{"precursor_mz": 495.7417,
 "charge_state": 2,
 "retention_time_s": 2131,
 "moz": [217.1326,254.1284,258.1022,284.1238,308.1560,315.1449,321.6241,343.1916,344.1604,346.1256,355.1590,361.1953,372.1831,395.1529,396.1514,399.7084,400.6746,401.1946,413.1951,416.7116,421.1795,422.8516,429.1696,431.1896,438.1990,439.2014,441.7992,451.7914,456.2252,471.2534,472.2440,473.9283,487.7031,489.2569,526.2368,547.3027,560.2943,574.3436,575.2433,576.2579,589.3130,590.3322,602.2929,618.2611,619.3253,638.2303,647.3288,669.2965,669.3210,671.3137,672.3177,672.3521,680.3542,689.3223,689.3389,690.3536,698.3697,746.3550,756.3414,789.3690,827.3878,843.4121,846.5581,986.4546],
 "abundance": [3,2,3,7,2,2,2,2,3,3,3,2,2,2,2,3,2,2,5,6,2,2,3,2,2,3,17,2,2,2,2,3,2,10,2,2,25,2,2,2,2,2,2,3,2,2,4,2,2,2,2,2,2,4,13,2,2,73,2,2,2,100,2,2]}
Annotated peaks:
217.13	a2
284.12	PGE internal
315.14	QW internal
355.16	PGEA internal
361.20	y2
431.19	b4
489.26	y3
560.29	y4
669.30	PGEAQW internal
671.31	y5-H2O
672.32	y5-NH3
689.34	y5
746.36	y6
843.41	y7
Peptide: FPGEAQWR (prob. 99%)
Mods: none | Calculated monoisotopic mass: 989.4719 Da | Intensity explained: 65% | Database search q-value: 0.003 | Protein's organism: Caulobacter vibrioides | Neutral mass: 989.469 Da | Cleavage: one end was not made by the enzyme | Order not shown by the fragments: W7-R8

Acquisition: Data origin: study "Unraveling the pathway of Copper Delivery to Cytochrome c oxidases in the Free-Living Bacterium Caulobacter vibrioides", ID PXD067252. The sample derives from Caulobacter vibrioides NA1000. Sample conditions: strain: NA1000; material: whole cells. Proteins were cut into peptides with trypsin. Measured on timsTOF Pro.